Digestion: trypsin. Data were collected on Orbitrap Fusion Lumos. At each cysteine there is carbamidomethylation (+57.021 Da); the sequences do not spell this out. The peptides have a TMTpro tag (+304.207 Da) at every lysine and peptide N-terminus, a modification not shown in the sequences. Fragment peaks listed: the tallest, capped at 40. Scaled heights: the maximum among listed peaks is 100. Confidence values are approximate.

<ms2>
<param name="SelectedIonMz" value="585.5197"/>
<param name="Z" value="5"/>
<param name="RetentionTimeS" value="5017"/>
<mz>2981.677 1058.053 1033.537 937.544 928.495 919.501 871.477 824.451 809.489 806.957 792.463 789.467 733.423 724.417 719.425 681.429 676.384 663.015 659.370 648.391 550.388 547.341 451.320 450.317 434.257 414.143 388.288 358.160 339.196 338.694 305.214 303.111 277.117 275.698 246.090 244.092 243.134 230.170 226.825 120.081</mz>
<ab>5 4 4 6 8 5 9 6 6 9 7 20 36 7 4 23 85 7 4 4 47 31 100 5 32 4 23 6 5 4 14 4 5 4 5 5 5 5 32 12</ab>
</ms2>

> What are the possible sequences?
EIELEDKFENMGAQMVK (almost certain)

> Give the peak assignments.
120.081 -> immonium F, 243.134 -> int(IE), 244.092 -> int(EN), 246.090 -> int(NM), 275.698 -> y2++, 277.117 -> int(FE), 303.111 -> int(NMG), 305.214 -> whole tag, 358.160 -> int(LED), 434.257 -> b1, 451.320 -> y1, 547.341 -> b2, 550.388 -> y2, 648.391 -> a3, 676.384 -> b3, 681.429 -> y3, 724.417 -> b7-H2O++, 733.423 -> b7++, 789.467 -> b4, 792.463 -> y4-NH3, 806.957 -> b8++, 809.489 -> y4, 824.451 -> int(EDKF), 871.477 -> b9++, 919.501 -> b10-H2O++, 928.495 -> b10++, 937.544 -> y6, 1033.537 -> b6, 1058.053 -> b13++

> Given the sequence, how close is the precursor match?
Calculated m/z 585.5203 implies an error of -1.1 ppm.